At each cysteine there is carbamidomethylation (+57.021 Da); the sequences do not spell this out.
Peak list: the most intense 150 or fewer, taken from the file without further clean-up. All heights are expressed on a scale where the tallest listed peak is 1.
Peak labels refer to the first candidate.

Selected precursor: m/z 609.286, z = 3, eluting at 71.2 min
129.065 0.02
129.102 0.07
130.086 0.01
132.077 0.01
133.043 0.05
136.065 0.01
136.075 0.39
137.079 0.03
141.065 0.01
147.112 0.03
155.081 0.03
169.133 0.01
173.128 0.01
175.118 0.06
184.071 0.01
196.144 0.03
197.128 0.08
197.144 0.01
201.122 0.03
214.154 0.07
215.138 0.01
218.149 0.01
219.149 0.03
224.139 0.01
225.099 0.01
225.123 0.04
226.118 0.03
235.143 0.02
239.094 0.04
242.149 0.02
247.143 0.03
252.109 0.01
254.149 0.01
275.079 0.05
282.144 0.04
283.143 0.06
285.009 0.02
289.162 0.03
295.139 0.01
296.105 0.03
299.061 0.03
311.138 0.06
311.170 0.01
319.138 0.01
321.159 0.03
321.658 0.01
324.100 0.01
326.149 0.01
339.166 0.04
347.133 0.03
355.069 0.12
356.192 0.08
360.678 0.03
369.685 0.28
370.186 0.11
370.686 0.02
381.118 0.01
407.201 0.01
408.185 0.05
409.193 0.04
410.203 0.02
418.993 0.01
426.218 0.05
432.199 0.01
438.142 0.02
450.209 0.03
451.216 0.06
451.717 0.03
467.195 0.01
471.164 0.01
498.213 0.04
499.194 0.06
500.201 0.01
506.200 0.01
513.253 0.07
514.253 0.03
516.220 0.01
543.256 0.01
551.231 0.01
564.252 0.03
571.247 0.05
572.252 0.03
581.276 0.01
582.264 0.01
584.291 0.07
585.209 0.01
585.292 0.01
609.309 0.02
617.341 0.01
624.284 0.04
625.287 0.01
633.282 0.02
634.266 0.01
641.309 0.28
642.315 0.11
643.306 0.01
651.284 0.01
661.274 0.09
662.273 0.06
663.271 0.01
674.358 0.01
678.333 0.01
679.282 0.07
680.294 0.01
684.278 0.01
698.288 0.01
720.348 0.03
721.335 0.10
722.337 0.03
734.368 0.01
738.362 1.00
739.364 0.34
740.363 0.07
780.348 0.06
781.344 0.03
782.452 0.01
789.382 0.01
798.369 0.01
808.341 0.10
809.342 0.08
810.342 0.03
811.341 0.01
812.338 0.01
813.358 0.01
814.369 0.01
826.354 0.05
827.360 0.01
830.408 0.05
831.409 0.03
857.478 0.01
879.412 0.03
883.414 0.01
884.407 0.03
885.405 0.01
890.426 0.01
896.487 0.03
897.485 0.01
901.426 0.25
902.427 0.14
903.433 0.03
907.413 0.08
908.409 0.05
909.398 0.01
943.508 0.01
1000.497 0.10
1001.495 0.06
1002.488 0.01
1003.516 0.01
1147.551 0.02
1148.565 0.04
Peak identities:
y1+ 175.12
y2+ 289.16
y3+ 426.22
y4+ 513.25
y5+ 584.29
y6+ 641.31
y6++ 321.16
y7+ 738.36
y7++ 369.69
y8+ 901.43
y8++ 451.22
y9+ 1000.50
y10+ 1147.55
b2+ 242.15
b4+ 356.19
b5+ 516.22
b6+ 679.28
b7+ 826.35
y6-NH3+ 624.28
y7-H2O+ 720.35
y7-NH3+ 721.34
y7-H2O++ 360.68
y8-H2O+ 883.41
y8-NH3+ 884.41
b2-H2O+ 224.14
b2-NH3+ 225.12
b3-NH3+ 282.14
b4-NH3+ 339.17
b5-H2O+ 498.21
b5-NH3+ 499.19
b6-H2O+ 661.27
b7-H2O+ 808.34
b8-H2O+ 907.41
a2+ 214.15
GA internal 129.07
PG internal 155.08
FV-CO internal 219.15
SH internal 225.10
PGA internal 226.12
FV internal 247.14
HN internal 252.11
GGC internal 275.08
YF-CO internal 283.14
CY-CO internal 296.11
YF internal 311.14
CY internal 324.10
YFV internal 410.20
GGCY internal 438.14
PGASH internal 450.21
PGASHN internal 564.25
imm. C(cam) 133.04
imm. Y 136.08
imm. Y 13C 137.08
y6++ 13C 321.66
y7++ 13C 370.19
y7++ 13C2 370.69
y8++ 13C 451.72
b5-NH3+ 13C 500.20
y4+ 13C 514.25
y5+ 13C 585.29
y6-NH3+ 13C 625.29
y6+ 13C 642.32
b6-H2O+ 13C 662.27
b6-H2O+ 13C2 663.27
y7-NH3+ 13C 722.34
y7+ 13C 739.36
y7+ 13C2 740.36
b7-H2O+ 13C 809.34
b7-H2O+ 13C2 810.34
b7-H2O+ 13C3 811.34
b7+ 13C 827.36
y8-NH3+ 13C 885.41
y8+ 13C 902.43
y8+ 13C2 903.43
b8-H2O+ 13C 908.41
y9+ 13C 1001.50
Candidates, best first:
1. QLGGCYFVYPGASHNR, very high, 99%
Elemental formula: C81H116N24O23S | Monoisotopic mass: 1824.8366 Da | Share of listed intensity explained: 78% | Bond coverage: 13 of 15 | Observed mass: 1824.836 Da | Order not shown by the fragments: Q1-L2

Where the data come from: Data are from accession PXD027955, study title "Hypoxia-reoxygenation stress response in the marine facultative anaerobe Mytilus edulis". Organism of origin: Mytilus edulis. Experimental condition: material: digestive gland mitochondria; extract: phosphoprotein enrichment; treatment: hypoxia-reoxygenation (10 min anoxia, 15 min reoxygenation). Enzymatic digestion was performed using trypsin. MS instrument: Q Exactive.